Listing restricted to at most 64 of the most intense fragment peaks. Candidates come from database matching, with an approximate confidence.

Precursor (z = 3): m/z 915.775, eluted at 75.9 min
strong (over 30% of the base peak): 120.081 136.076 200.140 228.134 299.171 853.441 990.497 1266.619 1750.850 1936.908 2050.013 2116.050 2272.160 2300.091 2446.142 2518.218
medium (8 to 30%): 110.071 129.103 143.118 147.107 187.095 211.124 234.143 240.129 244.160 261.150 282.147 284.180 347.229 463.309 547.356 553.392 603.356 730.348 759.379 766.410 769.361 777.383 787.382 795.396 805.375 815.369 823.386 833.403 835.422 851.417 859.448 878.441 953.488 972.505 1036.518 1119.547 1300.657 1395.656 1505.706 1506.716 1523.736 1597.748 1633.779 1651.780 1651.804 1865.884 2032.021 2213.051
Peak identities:
mz,ion
234.143,y2 +SK
347.229,y3 +L
603.356,y6 +GAQ
766.410,y7 +Y
853.441,y8 +S
990.497,y9 +H
1119.547,y10 +E
1266.619,y11 +F
1395.656,y12 +E
1523.736,y13 +Q
1651.780,y14 +Q
1750.850,y15 +V
1865.884,y16 +D
1936.908,y17 +A
2050.013,y18 +L
2213.051,y19 +Y
2300.091,y20 +S
2518.218,y22 +AF
228.134,b2 +NL
299.171,b3 +A
129.103,y1-18
835.422,y8-18
972.505,y9-18
1505.706,y13-18
1506.716,y13-17
1633.779,y14-18
282.147,b3-17
200.140,a2
110.071,imm H
120.081,imm F
136.076,imm Y
Plausible peptides:
  NLAFSYLADVQQEFEHSYGAQLSK: 0.99
Mods: none | Calculated mass: 2744.3082 Da | Bond coverage: 19 of 23 | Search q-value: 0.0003 | Measured neutral mass: 2744.303 Da | Stretches of unproven order: N1-L2, G19-Q21, S23-K24

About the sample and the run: Enzyme: trypsin.